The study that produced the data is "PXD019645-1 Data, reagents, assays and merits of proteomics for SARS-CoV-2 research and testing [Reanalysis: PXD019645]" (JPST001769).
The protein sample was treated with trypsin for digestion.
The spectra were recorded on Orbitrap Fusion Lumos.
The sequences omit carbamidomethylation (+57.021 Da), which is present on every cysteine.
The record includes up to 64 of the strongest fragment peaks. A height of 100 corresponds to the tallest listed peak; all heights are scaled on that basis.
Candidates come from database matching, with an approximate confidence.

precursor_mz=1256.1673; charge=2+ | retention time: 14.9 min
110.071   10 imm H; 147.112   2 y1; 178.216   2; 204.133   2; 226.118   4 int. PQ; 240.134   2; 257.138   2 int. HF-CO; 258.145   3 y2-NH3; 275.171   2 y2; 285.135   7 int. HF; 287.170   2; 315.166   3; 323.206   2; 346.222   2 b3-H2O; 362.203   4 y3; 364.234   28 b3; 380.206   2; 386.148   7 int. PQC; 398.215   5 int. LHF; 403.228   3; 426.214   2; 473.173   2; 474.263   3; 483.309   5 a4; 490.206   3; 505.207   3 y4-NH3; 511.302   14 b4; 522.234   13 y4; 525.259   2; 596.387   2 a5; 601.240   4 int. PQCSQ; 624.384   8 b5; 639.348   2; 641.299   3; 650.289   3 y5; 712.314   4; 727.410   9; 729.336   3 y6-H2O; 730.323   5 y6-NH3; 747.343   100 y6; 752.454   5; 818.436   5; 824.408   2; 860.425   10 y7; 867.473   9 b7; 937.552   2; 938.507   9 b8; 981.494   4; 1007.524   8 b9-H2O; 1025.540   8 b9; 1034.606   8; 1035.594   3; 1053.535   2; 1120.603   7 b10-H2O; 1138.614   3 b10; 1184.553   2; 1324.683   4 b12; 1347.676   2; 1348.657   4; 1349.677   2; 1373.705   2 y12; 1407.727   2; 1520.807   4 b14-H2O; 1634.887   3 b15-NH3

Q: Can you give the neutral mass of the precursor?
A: Computed: 2510.320 Da. Method: (m/z − 1.00728) × 2.

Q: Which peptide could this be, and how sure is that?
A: {"ILHFLQDASIGELTLIPQCSQK": "firm, 99%"}

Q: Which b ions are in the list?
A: b3, b4, b5, b7, b8, b9, b10 and b12.

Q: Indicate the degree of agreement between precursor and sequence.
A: Referenced to the computed m/z of 1256.1674, the error is -0.1 ppm.

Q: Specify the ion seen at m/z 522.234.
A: m/z 522.234 is due to y4, that is, the last 4 residues (CSQK), charge 1+.

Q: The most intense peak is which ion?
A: The signal at m/z 747.343 corresponds to y6, namely the last 6 residues (PQCSQK), charge 1+.